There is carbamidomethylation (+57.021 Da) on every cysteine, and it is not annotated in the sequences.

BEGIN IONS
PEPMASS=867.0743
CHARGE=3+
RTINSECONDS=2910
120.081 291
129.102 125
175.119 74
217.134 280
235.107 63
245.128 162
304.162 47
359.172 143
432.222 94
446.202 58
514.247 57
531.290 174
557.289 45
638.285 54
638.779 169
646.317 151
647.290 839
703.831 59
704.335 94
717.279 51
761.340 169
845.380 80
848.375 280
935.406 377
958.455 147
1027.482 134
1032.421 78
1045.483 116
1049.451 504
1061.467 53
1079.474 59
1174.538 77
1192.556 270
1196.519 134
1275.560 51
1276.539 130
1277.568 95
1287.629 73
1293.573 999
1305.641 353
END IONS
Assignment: LKAEDCEISFLPFNSSDDVQER - 99%
Modified residues: only the fixed ones; Chemical formula: C111H171N29O41S; Matched intensity: 77%; Cleavages seen: 14 of 21; Protein match: Ceramide kinase-like protein (CERKL, Q49MI3); Protein positions: 383-404; Organism: Homo sapiens; Neutral mass: 2598.201 Da
Peak annotations: 1293.573 (y11) | 647.290 (y11 2+) | 1049.451 (y9) | 935.406 (y8) | 120.081 (immonium F) | 217.134 (PF-CO internal) | 848.375 (y7) | 531.290 (y4) | 761.340 (y6) | 638.779 (y11-NH3 2+) | 245.128 (PF internal) | 646.317 (y5) | 359.172 (PFN internal) | 1196.519 (y10) | 1276.539 (y11-NH3) | 704.335 (y12 2+ isotope) | 432.222 (y3) | 1032.421 (y9-NH3) | 175.119 (y1) | 235.107 (SF internal) | 1079.474 (y18 2+) | 703.831 (y12 2+) | 446.202 (PFNS internal) | 638.285 (y11-H2O 2+) | 1275.560 (y11-H2O) | 304.162 (y2) | 557.289 (b5)

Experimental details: The biological source of the sample is Homo sapiens. Protein cleavage by trypsin. Fragmentation: HCD.